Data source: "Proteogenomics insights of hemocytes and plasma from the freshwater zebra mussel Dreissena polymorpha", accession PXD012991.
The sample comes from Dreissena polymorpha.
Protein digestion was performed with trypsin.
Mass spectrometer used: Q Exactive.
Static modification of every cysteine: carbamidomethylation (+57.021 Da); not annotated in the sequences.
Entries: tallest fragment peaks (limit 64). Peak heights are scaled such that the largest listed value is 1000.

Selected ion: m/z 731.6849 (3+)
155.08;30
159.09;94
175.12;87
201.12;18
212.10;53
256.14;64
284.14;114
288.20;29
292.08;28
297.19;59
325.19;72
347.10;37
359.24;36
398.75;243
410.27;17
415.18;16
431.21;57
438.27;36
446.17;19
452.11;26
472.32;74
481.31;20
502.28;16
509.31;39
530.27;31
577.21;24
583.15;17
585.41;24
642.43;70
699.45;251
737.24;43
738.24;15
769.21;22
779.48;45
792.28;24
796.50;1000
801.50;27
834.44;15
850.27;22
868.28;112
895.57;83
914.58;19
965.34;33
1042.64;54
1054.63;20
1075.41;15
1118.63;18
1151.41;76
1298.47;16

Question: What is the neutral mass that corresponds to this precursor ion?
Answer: Taking the proton mass 1.00728 off the m/z and then multiplying by 3 gives 2192.033 Da.

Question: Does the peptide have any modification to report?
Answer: None.

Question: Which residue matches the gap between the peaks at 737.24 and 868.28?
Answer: The spacing comes out at 131.04. That corresponds to methionine (M), residue mass 131.04.

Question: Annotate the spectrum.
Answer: 175.12 (y1); 288.20 (y2); 359.24 (y3); 472.32 (y4); 585.41 (y5); 642.43 (y6); 699.45 (y7); 796.50 (y8); 398.75 (y8(2+)); 895.57 (y9); 1042.64 (y10); 446.17 (b4); 577.21 (b5); 737.24 (b6); 868.28 (b7); 965.34 (b8); 1151.41 (b9); 1298.47 (b10); 779.48 (y8-NH3); 850.27 (b7-H2O); 155.08 (internal PG); 212.10 (internal PGG); 256.14 (internal PW-CO); 284.14 (internal PW); 292.08 (internal CM); 325.19 (internal PGGL); 347.10 (internal GEC); 415.18 (internal MPW); 431.21 (internal PWF); 438.27 (internal PGGLL); 452.11 (internal CMC); 509.31 (internal PGGLLA); 530.27 (internal PWFV); 583.15 (internal CMCM); 159.09 (immonium W)

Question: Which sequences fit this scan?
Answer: VGECMCMPWFVPGGLLALR - 99%

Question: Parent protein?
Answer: Cornifelin (DPMN_054661, A0A9D4CPW3), residues 88 to 106.

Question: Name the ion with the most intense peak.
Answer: m/z: 796.50 | Ion: y8 | Description: the last 8 residues (PGGLLALR), charge 1+